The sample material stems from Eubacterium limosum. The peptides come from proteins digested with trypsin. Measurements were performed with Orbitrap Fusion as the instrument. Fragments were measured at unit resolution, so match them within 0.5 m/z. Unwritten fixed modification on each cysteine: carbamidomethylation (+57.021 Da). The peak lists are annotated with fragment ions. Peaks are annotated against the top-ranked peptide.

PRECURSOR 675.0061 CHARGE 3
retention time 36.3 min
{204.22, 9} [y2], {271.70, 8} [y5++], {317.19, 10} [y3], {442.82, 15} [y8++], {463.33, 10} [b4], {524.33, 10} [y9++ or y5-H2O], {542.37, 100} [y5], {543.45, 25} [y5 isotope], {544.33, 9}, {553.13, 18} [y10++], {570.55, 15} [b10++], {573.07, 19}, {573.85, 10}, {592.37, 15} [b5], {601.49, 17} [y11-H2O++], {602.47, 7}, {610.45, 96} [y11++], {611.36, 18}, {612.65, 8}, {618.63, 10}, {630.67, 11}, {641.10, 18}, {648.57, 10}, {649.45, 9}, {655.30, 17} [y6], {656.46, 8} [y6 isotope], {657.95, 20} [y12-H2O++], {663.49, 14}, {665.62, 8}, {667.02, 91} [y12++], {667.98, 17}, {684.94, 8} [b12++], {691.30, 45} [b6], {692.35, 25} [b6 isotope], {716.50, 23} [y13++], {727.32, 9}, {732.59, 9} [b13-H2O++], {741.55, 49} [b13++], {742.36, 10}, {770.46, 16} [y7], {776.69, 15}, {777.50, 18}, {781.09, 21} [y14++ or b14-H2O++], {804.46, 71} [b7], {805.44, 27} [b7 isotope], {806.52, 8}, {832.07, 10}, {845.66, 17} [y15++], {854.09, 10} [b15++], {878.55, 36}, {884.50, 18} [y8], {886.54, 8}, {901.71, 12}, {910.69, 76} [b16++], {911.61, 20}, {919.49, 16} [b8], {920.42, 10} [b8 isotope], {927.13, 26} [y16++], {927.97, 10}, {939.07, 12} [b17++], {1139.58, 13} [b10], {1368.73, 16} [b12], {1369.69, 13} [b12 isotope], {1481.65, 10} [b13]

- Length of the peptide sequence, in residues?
  Peptide length = 18 residues.

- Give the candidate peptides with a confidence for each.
  GLYEEVIDGYNDLPQIGK [confident]

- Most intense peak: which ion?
  That peak, m/z 542.37, is y5: the last 5 residues (PQIGK), charge 1+.